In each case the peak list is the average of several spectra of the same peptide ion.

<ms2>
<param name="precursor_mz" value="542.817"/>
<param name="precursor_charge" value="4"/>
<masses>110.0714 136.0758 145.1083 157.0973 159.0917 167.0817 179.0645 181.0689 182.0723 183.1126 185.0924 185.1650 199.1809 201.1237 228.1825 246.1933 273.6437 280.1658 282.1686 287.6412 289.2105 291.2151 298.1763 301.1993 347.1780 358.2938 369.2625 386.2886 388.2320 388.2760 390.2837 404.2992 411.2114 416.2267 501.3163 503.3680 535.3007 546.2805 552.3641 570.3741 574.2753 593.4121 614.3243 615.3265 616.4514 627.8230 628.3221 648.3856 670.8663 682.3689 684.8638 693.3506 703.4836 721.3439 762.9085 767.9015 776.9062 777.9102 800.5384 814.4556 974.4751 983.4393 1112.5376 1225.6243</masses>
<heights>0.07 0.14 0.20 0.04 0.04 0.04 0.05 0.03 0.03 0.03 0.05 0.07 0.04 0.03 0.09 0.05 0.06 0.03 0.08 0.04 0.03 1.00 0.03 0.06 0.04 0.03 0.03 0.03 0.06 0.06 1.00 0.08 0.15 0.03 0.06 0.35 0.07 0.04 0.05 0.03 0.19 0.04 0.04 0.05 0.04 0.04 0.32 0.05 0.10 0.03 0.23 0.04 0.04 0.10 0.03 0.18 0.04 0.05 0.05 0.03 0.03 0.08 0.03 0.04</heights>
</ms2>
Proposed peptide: (+144.10)-HEYFFDK(+144.10)LPSIIVK(+144.10)
Match probability: 99%
Alternatives: none in contention
Monoisotopic mass: 2167.2407 Da; Explained intensity: 79%; Cleavages seen: 12 of 13
Assigned peaks:
  291.2151 y1
  390.2837 y2
  503.3680 y3
  616.4514 y4
  703.4836 y5
  800.5384 y6
  593.4121 y8^2
  282.1686 b1
  411.2114 b2
  574.2753 b3
  287.6412 b3^2
  721.3439 b4
  983.4393 b6
  628.3221 b7^2
  684.8638 b8^2
  776.9062 b10^2
  767.9015 b10-H2O^2
  546.2805 a3
  693.3506 a4
  157.0973 PS-CO internal
  167.0817 PS-H2O internal
  183.1126 SI-H2O internal
  185.0924 PS internal
  201.1237 SI internal
  280.1658 LPS-H2O internal
  298.1763 LPS internal
  358.2938 K(+144.10)L-CO internal
  386.2886 K(+144.10)L internal
  388.2320 DK(+144.10) internal
  501.3163 DK(+144.10)L internal
  535.3007 FDK(+144.10) internal
  570.3741 K(+144.10)LPS internal
  648.3856 FDK(+144.10)L internal
  682.3689 FFDK(+144.10) internal
  110.0714 immonium H
  136.0758 immonium Y
  145.1083 intact tag

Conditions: Source organism: Plasmodium falciparum. Fragmentation method: HCD.